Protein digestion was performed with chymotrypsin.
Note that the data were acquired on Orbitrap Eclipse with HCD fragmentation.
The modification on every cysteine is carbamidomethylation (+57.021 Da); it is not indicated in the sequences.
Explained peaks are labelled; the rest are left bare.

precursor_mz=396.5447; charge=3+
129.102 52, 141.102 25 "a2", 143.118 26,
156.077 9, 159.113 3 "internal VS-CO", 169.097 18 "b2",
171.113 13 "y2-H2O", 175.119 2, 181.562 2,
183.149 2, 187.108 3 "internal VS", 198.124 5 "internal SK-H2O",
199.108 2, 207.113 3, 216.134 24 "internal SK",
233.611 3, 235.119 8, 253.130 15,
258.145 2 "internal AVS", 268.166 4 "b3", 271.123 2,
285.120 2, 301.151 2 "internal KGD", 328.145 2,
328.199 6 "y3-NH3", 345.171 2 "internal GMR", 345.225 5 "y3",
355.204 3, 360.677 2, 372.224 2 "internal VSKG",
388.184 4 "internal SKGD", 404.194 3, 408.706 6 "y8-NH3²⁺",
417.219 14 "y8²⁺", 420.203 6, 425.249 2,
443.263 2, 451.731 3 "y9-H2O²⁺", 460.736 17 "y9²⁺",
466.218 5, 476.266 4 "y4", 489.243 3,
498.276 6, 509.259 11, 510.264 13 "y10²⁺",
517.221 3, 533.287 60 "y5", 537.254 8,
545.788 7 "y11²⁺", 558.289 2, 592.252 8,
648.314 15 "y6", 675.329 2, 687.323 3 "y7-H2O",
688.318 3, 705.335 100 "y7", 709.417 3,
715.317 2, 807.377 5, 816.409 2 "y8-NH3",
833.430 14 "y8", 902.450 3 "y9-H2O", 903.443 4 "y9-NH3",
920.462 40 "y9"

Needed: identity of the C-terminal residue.
Leucine or isoleucine, written L/I.

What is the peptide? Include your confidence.
PAVSKGDGMRGL
Estimated confidence: 99%